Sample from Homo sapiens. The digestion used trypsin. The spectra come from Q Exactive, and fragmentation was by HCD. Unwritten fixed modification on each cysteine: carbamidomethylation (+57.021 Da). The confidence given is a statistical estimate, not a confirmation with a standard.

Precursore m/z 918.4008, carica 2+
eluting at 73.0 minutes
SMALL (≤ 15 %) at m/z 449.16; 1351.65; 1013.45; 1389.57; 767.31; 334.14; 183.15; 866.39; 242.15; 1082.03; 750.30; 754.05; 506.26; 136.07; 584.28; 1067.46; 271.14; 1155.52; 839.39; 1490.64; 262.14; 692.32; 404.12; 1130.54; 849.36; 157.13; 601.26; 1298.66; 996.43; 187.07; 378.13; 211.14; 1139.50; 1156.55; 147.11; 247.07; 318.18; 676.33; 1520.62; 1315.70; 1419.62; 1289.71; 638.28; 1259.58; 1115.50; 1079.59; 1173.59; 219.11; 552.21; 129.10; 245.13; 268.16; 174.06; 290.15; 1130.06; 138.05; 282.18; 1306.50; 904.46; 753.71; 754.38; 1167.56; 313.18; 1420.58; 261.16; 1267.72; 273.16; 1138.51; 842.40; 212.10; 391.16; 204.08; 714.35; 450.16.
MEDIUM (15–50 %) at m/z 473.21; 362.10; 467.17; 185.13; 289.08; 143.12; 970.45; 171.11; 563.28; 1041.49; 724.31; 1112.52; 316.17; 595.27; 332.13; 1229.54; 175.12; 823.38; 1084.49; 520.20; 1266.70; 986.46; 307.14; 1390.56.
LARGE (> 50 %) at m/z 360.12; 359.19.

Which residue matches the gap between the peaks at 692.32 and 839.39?
Subtraction gives 147.07, which matches the residue mass of phenylalanine (F) (147.07).

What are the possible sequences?
  IAMMCNEFFEGFPDK (confidence 0.90)

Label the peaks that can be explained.
129.10 = y(1)-18 | 147.11 = y(1) | 157.13 = a(2) | 185.13 = b(2) | 262.14 = y(2) | 316.17 = b(3) | 359.19 = y(3) | 506.26 = y(4) | 563.28 = y(5) | 692.32 = y(6) | 839.39 = y(7) | 986.46 = y(8) | 1115.50 = y(9) | 1229.54 = y(10) | 1389.57 = y(11) | 1390.56 = y(11) 13C | 1520.62 = y(12)

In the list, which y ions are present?
y1, y2, y3, y4, y5, y6, y7, y8, y9, y10, y11 and y12.